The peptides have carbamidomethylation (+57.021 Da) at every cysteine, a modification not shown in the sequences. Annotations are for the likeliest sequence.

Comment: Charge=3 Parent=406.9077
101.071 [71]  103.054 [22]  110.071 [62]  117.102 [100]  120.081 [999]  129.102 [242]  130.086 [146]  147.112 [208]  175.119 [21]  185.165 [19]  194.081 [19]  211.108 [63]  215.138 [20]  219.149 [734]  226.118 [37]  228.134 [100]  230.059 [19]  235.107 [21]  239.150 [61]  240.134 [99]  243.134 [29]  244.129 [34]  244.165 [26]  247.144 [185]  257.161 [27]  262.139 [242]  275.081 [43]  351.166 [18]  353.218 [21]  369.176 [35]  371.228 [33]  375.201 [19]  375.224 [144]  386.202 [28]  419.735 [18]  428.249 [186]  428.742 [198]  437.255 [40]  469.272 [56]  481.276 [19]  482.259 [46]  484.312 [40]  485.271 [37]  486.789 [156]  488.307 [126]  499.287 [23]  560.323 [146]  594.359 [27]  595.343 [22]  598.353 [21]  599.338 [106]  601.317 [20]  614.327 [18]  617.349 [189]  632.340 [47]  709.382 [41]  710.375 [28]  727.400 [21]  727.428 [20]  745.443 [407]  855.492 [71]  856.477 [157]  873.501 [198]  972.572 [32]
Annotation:
101.071: Q immonium
120.081: F immonium
129.102: y1-H2O
130.086: y1-NH3
147.112: y1
215.138: int. EI-CO
219.149: a2
228.134: int. VQ
243.134: int. EI
244.129: y2-H2O
247.144: b2
257.161: int. QK
262.139: y2
353.218: int. KEI-H2O
371.228: int. KEI
375.201: int. FVQ
375.224: y3
386.202: int. QKE
428.249: y7-H2O^2
428.742: y7-NH3^2
437.255: y7^2
484.312: int. KEIL
485.271: int. VQKE
486.789: y8^2
488.307: y4
499.287: int. QKEI
560.323: y9^2
599.338: y5-H2O
617.349: y5
727.428: y6-H2O
745.443: y6
855.492: y7-H2O
856.477: y7-NH3
873.501: y7
972.572: y8
Proposed peptide: VFVQKEILDK
Confidence in the match: 99%
Modifications: none | Chemical formula: C57H95N13O16 | Explained intensity: 84% | Source protein: 4-trimethylaminobutyraldehyde dehydrogenase (ALDH9A1, P49189) | Residues: 294-303 | Protein's organism: Homo sapiens | Observed mass: 1217.701 Da | Order not shown by the fragments: none

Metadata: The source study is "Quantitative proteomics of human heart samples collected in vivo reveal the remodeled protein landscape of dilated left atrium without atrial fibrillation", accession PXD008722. Biological source: Homo sapiens. Recorded for this sample: material: right atrium biopsy; clinical group: mitral valve regurgitation; fraction: 3. Protease used: trypsin. Mass spectrometer Q Exactive, fragmentation HCD.